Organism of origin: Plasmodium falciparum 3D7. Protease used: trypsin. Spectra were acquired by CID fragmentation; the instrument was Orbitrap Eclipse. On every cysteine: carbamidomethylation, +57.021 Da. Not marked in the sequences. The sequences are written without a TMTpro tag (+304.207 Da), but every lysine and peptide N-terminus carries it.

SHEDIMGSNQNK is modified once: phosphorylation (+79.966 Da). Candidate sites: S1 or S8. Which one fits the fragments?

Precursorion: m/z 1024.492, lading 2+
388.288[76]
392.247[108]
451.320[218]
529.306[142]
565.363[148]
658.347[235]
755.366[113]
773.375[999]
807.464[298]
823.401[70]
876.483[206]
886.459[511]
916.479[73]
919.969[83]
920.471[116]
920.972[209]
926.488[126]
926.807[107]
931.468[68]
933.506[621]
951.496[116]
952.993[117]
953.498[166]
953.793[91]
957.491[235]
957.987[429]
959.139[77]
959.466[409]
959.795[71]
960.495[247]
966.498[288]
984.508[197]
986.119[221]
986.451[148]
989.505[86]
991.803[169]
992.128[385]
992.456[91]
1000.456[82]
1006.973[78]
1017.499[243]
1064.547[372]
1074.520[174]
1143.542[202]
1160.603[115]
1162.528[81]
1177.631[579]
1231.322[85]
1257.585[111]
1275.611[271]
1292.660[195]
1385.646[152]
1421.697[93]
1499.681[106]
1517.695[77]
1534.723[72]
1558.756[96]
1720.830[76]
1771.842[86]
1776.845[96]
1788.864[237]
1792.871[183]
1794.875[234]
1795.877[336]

The peptide is SHEDIMGS(+79.97)NQNK; the site is S8. The site that agrees with b4 at 773.375, b5 at 886.459 and y8 at 1275.611 is S8 and not S1.

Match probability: 99%
Peak identities:
451.32  y1 +K
565.36  y2 +N
807.46  y4 +NQ
1162.53  y7 +MGS(+79.97)
1275.61  y8 +I
392.25  b1 +S
529.31  b2 +H
658.35  b3 +E
773.38  b4 +D
886.46  b5 +I
1017.50  b6 +M
1074.52  b7 +G
876.48  y5-H3PO4
933.51  y6-H3PO4
1064.55  y7-H3PO4
1177.63  y8-H3PO4
1292.66  y9-H3PO4
1421.70  y10-H3PO4
1558.76  y11-H3PO4
755.37  b4-H2O
1143.54  b8-H3PO4
1257.59  b9-H3PO4
1385.65  b10-H3PO4
1499.68  b11-H3PO4
989.51  a6